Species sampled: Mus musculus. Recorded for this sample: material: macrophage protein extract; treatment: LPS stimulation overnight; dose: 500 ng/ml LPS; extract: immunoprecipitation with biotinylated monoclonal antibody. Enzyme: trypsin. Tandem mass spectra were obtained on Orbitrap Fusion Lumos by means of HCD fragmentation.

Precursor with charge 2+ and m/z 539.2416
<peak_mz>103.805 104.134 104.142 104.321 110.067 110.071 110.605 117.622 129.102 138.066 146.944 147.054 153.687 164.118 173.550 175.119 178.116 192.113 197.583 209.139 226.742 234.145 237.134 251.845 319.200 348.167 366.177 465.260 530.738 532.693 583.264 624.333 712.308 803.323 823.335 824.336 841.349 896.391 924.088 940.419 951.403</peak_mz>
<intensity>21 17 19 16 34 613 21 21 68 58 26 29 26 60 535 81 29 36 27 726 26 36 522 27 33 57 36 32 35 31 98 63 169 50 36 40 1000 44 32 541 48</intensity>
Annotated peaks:
* 175.119 = y1 +R
* 583.264 = y4 +FC[+57.0215]T
* 712.308 = y5 +E
* 841.349 = y6 +E
* 940.419 = y7 +V
* 237.134 = b2 +HV
* 366.177 = b3 +E
* 823.335 = y6-H2O
* 348.167 = b3-H2O
* 209.139 = a2
* 110.071 = imm H
Sequences that fit:
1. HVEEFC[+57.0215]TR (0.99)
Formula: C45H68N14O15S
Precursor mass error: -2.1 ppm
Share of listed intensity explained: 72%
Cleavages seen: 5 of 7
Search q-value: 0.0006
Taxon: Mus musculus
Precursor neutral mass: 1076.469 Da
Residues the ladder does not order: F5-T7